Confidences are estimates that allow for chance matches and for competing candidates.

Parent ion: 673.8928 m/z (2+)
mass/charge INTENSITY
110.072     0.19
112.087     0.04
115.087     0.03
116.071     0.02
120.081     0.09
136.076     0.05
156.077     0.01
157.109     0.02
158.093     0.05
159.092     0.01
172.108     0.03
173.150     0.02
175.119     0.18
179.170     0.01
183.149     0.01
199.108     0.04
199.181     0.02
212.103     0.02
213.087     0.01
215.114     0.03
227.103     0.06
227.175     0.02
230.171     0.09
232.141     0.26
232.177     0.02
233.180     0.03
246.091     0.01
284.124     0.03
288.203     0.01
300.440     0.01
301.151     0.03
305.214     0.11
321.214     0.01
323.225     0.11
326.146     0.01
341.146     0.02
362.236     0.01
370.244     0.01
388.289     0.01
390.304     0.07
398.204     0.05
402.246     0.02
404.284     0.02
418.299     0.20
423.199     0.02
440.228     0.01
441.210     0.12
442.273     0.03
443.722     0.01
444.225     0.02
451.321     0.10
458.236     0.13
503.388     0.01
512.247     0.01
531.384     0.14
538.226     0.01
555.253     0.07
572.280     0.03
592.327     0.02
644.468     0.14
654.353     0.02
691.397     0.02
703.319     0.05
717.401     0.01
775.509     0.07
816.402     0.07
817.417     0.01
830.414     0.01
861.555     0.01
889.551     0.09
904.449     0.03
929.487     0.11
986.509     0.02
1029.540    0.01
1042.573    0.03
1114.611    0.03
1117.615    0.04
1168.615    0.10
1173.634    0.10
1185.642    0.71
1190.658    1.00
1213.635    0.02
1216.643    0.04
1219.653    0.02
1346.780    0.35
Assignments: {"y(1) +R": 175.119, "y(2) +G": 232.141, "y(4) +PE": 458.236, "y(5) +N": 572.280, "y(6) +M": 703.319, "y(7) +L": 816.402, "y(8) +I": 929.487, "b(1) +(+304.21)-L": 418.299, "b(2) +I": 531.384, "b(3) +L": 644.468, "b(4) +M": 775.509, "b(5) +N": 889.551, "y(1)-H2O": 157.109, "y(1)-NH3": 158.093, "y(2)-NH3": 215.114, "y(4)-H2O": 440.228, "y(4)-NH3": 441.210, "y(5)-NH3": 555.253, "a(1)": 390.304, "a(2)": 503.388, "a(5)": 861.555, "precursor": 1346.780, "internal PEG": 284.124, "internal NPE": 341.146, "immonium R-NH3": 112.087, "intact tag": 305.214}
Suggested sequence: (+304.21)-LILMNPEGR (prob. 99%)
PTMs: a TMTpro tag on the N-terminus; Calculated monoisotopic mass: 1345.7712 Da; Precursor error: -0.1 ppm

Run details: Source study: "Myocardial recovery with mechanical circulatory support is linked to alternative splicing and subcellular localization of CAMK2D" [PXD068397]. In terms of species, the sample is from Homo sapiens. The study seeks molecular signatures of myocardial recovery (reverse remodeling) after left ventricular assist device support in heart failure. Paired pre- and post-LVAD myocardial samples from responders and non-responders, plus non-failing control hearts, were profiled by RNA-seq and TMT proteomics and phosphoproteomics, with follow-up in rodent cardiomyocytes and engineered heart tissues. Peptides were generated by digestion with trypsin. MS used: Q Exactive HF-X. Fragment m/z values are singly charged equivalents where a charge could be assigned, and as recorded otherwise.